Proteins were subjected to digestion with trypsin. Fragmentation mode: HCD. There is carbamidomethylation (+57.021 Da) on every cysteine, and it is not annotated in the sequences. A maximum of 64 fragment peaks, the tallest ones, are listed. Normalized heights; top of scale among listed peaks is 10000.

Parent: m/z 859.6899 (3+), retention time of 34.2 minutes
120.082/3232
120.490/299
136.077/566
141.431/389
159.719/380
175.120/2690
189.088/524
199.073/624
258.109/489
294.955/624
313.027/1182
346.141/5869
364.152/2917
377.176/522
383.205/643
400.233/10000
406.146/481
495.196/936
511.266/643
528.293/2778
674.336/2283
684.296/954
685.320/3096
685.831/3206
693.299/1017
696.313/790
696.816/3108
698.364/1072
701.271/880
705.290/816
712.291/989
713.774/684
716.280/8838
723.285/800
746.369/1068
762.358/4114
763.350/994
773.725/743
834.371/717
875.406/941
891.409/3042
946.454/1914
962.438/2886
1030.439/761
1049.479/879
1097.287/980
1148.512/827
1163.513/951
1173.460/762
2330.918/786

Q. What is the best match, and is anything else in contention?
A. DTFMYNQEQQENSAESM(ox)QPQR (90%)

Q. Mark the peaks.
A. 175.120 [y1] | 400.233 [y3] | 528.293 [y4] | 762.358 [y6] | 891.409 [y7] | 962.438 [y8] | 1049.479 [y9] | 1163.513 [y10] | 364.152 [b3] | 495.196 [b4] | 383.205 [y3-NH3] | 511.266 [y4-NH3] | 698.364 [y6-CH4SO] | 199.073 [b2-H2O] | 346.141 [b3-H2O] | 189.088 [a2] | 258.109 [internal QE] | 120.082 [imm(F)] | 136.077 [imm(Y)]